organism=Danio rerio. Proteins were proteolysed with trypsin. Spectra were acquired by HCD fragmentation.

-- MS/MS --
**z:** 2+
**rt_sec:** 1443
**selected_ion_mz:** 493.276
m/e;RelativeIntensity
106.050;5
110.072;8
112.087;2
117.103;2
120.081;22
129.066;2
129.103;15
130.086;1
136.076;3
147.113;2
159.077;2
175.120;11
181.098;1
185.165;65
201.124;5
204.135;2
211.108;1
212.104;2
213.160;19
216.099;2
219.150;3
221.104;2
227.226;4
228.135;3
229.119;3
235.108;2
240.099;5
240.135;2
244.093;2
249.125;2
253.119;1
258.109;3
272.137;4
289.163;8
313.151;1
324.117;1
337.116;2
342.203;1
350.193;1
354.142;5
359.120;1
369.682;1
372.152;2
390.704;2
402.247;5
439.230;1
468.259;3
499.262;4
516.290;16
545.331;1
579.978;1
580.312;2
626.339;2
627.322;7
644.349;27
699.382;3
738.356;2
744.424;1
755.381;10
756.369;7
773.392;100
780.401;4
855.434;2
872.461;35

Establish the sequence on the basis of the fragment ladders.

With m/z 493.276 and charge 2+, the precursor has a neutral mass of 984.537 Da.

y ladder (C-terminus first), start = water + proton (19.018):
y1 175.120: +156.102 = R
y2 289.163: +114.043 = N
y3 402.247: +113.084 = L/I
y4 516.290: +114.043 = N
y5 644.349: +128.059 = Q
y6 773.392: +129.043 = E
y7 872.461: +99.069 = V
Going from the last y ion to the whole peptide (MH+): 113.08 = L/I

b-ion series, N-terminus onward, starting at 1.007 (a proton):
b2 213.160: +212.153 = perhaps L/I + V (order unknown)
b3 342.203: +129.043 = E

Matched to IVEQNLNR, 984.535 Da calc. The mass differences alone cannot distinguish L from I.

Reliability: confident
Assignments:
175.120 y_1
289.163 y_2
402.247 y_3
516.290 y_4
644.349 y_5
773.392 y_6
872.461 y_7
213.160 b_2
342.203 b_3
272.137 y_2-NH3
499.262 y_4-NH3
627.322 y_5-NH3
755.381 y_6-H2O
756.369 y_6-NH3
855.434 y_7-NH3
185.165 a_2
201.124 int(VE-CO)
211.108 int(VE-H2O)
228.135 int(NL)
229.119 int(VE)
240.099 int(EQ-H2O)
258.109 int(EQ)
354.142 int(EQN-H2O)
372.152 int(EQN)
112.087 immonium R-NH3